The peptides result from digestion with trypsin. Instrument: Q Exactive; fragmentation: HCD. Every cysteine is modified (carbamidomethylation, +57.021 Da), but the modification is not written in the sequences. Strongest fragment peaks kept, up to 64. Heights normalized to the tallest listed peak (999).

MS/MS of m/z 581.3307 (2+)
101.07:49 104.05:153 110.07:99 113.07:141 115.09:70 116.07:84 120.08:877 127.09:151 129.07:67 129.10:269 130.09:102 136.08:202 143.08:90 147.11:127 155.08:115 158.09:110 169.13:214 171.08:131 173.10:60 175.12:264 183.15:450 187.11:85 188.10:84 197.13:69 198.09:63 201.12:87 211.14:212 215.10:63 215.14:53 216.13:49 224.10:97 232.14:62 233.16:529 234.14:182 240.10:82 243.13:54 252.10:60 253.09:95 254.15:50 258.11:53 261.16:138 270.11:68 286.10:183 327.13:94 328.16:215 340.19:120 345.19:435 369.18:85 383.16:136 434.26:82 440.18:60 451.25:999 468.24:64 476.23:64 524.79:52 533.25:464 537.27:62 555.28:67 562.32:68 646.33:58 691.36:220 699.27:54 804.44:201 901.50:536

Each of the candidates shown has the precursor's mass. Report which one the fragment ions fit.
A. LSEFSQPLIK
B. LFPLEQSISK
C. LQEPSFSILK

LFPLEQSISK, option B. Matched b and y ions: 3 for A, 10 for B and 4 for C.

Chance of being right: 99%
Fragment ions:
y_8^2	451.25
immonium F	120.08
y_8	901.50
a_2	233.16
internal PL-CO	183.15
y_1-H2O	129.10
y_6	691.36
internal PL	211.14
y_7	804.44
y_2	234.14
b_2	261.16
y_1	147.11
internal PLE	340.19
y_1-NH3	130.09
internal SI	201.12
y_4	434.26
internal EQ-H2O	240.10
y_5	562.32
internal PLEQS	555.28
internal PLEQ	468.24
internal LE	243.13
internal EQ	258.11
internal LE-CO	215.14
y_9^2	524.79
y_2-H2O	216.13
immonium Q	101.07